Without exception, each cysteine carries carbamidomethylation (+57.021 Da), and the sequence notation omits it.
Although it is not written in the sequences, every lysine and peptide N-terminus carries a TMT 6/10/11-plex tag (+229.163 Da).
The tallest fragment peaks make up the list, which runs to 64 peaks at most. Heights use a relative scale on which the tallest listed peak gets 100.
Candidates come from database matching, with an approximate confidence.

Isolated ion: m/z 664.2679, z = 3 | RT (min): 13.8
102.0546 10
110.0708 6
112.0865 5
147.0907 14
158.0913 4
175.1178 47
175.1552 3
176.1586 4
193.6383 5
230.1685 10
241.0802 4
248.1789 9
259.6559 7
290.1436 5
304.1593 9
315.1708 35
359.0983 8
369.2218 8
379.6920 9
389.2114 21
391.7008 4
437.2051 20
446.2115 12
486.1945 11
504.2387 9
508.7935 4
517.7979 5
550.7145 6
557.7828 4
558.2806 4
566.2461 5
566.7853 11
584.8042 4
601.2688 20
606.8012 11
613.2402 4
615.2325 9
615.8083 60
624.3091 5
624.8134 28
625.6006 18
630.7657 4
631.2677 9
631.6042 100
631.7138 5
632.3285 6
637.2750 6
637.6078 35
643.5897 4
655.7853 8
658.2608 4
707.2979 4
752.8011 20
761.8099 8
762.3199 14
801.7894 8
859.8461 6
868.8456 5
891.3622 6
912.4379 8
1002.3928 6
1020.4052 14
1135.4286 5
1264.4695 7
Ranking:
1) RCT[+79.9663]EDEEEEDVDR [almost certain]
Modified residues: phosphorylation on T3
Elemental formula: C71[13C]4H121N21[15N]O37PS
Calculated monoisotopic mass: 1989.7826 Da
Bonds covered: 10 of 12
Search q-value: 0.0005
Source protein: Fog1 (zfpm1, Q2QKK0)
Location: 84-96
Assignments: 102.0546 is E immonium, 112.0865 is R-NH3 immonium, 158.0913 is y1-NH3, 175.1178 is y1, 193.6383 is b1++, 230.1685 is cleaved tag, 290.1436 is y2, 315.1708 is b3-H3PO4++, 379.6920 is b4-H3PO4++, 389.2114 is y3, 437.2051 is b5-H3PO4++, 486.1945 is b5++, 504.2387 is y4, 550.7145 is b6++, 566.2461 is b7-H3PO4++, 615.2325 is b7++, 630.7657 is b8-H3PO4++, 631.6042 is precursor-H3PO4+++, 658.2608 is precursor-H2O+++, 752.8011 is b10-H3PO4++, 762.3199 is y6, 801.7894 is b10++, 859.8461 is b12-H3PO4++, 891.3622 is y7, 1002.3928 is y8-H2O, 1020.4052 is y8, 1135.4286 is y9, 1264.4695 is y10

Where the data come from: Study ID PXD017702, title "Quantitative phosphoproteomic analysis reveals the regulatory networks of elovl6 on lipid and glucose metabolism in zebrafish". Organism of origin: Danio rerio. Experimental condition: material: liver; extract: IMAC phosphopeptide enrichment; tmt mix: wild type and elovl6 knockout livers. Enzymatic digestion was performed using trypsin. The spectra come from Q Exactive Plus, and fragmentation was by HCD.